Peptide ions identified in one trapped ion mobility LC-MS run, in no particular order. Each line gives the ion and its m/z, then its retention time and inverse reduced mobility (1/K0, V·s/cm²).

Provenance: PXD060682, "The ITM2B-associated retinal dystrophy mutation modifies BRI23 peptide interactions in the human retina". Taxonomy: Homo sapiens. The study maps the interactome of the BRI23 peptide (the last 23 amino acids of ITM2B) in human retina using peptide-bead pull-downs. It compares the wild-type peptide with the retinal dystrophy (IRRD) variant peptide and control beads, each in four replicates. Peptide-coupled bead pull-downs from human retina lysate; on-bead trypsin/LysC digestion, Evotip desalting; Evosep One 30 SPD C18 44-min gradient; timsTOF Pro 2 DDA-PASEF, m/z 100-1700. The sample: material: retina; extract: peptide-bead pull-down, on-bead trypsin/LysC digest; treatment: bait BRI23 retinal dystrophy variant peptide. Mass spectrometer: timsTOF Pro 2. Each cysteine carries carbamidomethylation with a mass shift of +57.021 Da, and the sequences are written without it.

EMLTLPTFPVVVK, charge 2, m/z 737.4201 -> 1/K0 1.050, RT 41.8 min
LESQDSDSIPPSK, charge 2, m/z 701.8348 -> 1/K0 0.971, RT 9.8 min
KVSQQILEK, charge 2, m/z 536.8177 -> 1/K0 0.874, RT 9.2 min
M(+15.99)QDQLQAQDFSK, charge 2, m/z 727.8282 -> 1/K0 1.001, RT 18.0 min
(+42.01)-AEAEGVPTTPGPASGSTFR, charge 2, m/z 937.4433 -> 1/K0 1.156, RT 25.4 min
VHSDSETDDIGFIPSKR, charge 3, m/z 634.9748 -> 1/K0 0.931, RT 18.7 min
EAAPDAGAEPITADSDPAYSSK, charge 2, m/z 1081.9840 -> 1/K0 1.202, RT 18.2 min
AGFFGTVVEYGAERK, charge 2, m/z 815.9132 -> 1/K0 1.109, RT 31.6 min
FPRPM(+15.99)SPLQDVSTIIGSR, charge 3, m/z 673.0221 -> 1/K0 0.863, RT 38.8 min
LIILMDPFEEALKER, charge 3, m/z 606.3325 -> 1/K0 0.901, RT 42.1 min
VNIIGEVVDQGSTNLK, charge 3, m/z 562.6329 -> 1/K0 0.883, RT 35.0 min
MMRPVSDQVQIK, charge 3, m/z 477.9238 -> 1/K0 0.828, RT 16.3 min
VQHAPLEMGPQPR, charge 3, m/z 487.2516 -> 1/K0 0.807, RT 14.9 min
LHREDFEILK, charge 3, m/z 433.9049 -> 1/K0 0.795, RT 19.9 min
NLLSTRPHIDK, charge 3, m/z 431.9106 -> 1/K0 0.771, RT 14.2 min
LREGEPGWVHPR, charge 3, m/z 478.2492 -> 1/K0 0.815, RT 13.1 min
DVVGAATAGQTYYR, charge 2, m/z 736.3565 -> 1/K0 1.056, RT 19.7 min
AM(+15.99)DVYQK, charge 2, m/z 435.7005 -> 1/K0 0.774, RT 6.1 min
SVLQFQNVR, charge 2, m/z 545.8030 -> 1/K0 0.881, RT 23.5 min
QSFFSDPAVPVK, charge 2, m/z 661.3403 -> 1/K0 0.966, RT 30.0 min